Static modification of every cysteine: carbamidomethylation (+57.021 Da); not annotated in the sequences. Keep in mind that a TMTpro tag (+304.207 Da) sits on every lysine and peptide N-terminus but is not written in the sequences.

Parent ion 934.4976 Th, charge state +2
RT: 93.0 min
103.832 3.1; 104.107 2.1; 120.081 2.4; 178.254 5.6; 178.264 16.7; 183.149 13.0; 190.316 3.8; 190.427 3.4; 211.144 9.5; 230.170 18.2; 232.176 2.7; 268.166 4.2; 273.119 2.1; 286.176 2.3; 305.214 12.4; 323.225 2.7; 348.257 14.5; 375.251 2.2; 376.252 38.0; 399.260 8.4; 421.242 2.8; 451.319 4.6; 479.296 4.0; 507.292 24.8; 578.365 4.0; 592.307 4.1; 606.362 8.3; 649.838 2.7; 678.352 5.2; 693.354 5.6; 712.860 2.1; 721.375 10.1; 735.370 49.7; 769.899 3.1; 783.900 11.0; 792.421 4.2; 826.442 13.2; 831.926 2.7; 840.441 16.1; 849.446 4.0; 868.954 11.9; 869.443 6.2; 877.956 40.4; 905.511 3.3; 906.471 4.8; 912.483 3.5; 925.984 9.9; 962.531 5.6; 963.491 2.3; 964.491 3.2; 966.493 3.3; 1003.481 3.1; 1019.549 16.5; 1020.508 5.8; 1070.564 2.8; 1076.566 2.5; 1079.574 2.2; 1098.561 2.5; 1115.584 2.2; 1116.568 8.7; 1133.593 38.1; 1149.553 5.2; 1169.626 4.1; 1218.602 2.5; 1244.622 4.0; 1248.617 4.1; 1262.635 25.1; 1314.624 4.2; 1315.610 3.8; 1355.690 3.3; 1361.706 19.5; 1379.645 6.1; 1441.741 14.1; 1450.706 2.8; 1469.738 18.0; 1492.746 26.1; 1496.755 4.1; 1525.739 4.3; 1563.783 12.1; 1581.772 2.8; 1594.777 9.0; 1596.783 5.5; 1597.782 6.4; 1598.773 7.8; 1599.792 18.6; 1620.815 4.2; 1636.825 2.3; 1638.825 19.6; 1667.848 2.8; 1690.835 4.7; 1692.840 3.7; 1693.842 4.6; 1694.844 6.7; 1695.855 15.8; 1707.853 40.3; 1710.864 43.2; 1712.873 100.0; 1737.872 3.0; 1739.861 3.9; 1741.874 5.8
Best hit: not identified
Precursor neutral mass: 1866.981 Da

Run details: The sample was sourced from Mus musculus. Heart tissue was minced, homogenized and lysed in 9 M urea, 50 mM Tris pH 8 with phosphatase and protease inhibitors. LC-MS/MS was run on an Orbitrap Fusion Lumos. Sample conditions: material: heart. The digesting enzyme was trypsin. Instrument used: Orbitrap Fusion Lumos. Fragmentation used: HCD.